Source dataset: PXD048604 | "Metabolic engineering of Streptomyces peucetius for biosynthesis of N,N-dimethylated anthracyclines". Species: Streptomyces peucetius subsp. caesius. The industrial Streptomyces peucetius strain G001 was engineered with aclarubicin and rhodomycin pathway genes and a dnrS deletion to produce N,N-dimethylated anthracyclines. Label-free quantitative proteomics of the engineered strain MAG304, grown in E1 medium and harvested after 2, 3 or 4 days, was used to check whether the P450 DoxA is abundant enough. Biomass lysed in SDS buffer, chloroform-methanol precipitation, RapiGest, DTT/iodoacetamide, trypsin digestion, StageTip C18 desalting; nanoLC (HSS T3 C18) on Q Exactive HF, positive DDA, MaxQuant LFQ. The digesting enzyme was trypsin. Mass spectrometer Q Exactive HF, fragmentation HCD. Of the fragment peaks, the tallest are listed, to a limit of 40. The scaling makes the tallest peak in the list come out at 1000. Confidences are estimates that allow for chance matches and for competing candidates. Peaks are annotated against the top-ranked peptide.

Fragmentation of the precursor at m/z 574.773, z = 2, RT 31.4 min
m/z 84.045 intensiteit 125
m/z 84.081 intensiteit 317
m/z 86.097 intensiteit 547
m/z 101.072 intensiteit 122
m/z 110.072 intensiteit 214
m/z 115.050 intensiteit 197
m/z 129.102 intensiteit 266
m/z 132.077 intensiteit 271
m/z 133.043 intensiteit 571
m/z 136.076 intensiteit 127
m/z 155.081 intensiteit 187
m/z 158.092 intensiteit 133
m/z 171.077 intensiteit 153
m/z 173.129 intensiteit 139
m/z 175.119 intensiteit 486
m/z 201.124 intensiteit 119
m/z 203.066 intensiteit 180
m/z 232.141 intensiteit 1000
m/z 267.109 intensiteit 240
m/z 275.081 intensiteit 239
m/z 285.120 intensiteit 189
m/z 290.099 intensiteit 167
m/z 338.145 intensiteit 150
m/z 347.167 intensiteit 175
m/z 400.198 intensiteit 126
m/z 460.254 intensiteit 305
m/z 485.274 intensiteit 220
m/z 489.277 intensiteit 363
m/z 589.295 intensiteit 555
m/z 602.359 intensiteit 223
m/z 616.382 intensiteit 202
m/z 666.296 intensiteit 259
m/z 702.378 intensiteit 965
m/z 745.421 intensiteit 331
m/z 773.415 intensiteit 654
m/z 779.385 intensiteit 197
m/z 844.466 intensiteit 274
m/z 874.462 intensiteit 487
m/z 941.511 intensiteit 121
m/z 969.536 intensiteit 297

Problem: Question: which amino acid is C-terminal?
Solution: R, that is, arginine.

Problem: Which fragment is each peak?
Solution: 175.119 y1 +R, 232.141 y2 +G, 347.167 y3 +D, 460.254 y4 +L, 589.295 y5 +E, 702.378 y6 +L, 773.415 y7 +A, 874.462 y8 +T, 115.050 b2 +GG, 275.081 b3 +C[+57.0215], 158.092 y1-NH3, 84.045 Imm-E-H2O, 86.097 Imm-L/I, 133.043 Imm-C(cam)

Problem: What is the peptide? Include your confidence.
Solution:
1) GGC[+57.0215]TALELDGR (confidence 0.99)

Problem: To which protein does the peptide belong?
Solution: PhoX family protein (OGH68_29340, A0ABY6IGW5), residues 124 to 134.